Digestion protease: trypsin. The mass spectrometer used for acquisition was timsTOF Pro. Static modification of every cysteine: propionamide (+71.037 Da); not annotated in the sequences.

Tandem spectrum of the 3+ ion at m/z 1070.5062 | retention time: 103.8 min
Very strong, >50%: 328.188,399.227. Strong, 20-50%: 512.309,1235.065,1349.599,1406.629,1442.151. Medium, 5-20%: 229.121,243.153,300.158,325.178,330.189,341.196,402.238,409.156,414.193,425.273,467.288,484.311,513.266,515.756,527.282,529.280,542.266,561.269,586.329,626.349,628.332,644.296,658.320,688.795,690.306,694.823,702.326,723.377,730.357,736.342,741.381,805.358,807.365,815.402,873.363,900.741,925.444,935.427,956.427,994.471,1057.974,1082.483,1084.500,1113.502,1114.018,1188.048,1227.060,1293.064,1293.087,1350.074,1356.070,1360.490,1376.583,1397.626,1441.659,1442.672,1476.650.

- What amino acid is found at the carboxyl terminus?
  Residue: lysine (K).

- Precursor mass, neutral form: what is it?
  Subtract 1.00728 from the m/z and multiply the result by 3: 3208.497 Da.

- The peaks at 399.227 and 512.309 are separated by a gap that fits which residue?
  Gap of 113.082 observed, consistent with residue mass 113.084 for leucine or isoleucine (L/I).

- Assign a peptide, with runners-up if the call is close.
  DIVAINDPFIDLNYMVYMFQYDSTHGK [secure]

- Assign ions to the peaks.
  229.121  b2
328.188  b3
341.196  y3
399.227  b4
409.156  int. NYM
484.311  a5
512.309  b5
529.280  y5
626.349  b6
644.296  y6
688.795  y11++
723.377  b7-H2O
741.381  b7
807.365  y7
935.427  y8
994.471  y25+++
1082.483  y9
1235.065  y20++
1349.599  y22++
1376.583  y11
1397.626  y23-NH3++
1441.659  y24++